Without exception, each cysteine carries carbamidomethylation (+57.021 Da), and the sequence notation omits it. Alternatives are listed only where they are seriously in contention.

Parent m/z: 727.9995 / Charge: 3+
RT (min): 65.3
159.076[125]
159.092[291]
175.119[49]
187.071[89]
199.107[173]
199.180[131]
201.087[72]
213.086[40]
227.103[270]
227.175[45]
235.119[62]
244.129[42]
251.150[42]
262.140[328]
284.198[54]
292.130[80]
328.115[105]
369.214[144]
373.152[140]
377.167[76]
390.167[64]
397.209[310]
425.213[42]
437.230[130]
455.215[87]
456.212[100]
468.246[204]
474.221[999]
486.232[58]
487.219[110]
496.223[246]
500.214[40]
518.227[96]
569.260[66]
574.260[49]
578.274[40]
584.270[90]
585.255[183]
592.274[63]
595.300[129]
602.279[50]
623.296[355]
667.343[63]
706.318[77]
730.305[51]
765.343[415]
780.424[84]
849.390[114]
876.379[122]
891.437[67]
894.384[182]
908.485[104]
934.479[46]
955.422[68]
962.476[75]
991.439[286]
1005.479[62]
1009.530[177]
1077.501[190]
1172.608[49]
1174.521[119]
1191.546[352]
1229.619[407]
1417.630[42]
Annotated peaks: 159.076 a2; 159.092 immonium W; 187.071 b2; 199.107 internal-PE-CO; 213.086 internal-PD; 227.103 internal-PE; 235.119 internal-HP; 244.129 y2-H2O; 251.150 internal-IH; 262.140 y2; 292.130 internal-YQ; 328.115 internal-PDD; 373.152 b3; 377.167 y3; 390.167 internal-PEY; 437.230 internal-WIH; 455.215 internal-PEID; 456.212 y4-H2O; 474.221 y4; 486.232 b4; 487.219 y8-H2O++; 496.223 y8++; 518.227 internal-PEYQ; 569.260 internal-PEIDN; 584.270 y5-H2O; 585.255 y5-NH3; 595.300 a5; 602.279 y5; 623.296 b5; 730.305 internal-PEYQPD; 765.343 y6; 849.390 b7; 876.379 y7-H2O; 894.384 y7; 934.479 a8; 962.476 b8; 991.439 y8; 1077.501 b9; 1174.521 b10-NH3; 1191.546 b10; 1417.630 b12
Possible sequences: {"GEWIHPEIDNPEYQPDDK": "99%"}
PTMs: none
Chemical formula: C97H136N24O34
Precursor mass error: +5.3 ppm
Share of listed intensity explained: 73%
Bonds covered: 14 of 17

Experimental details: Conditions of this sample: organism: Colpophyllia natans; material: coral nubbin (tissue with skeleton). Proteins were digested with trypsin. For these measurements the instrument was Orbitrap Fusion Lumos.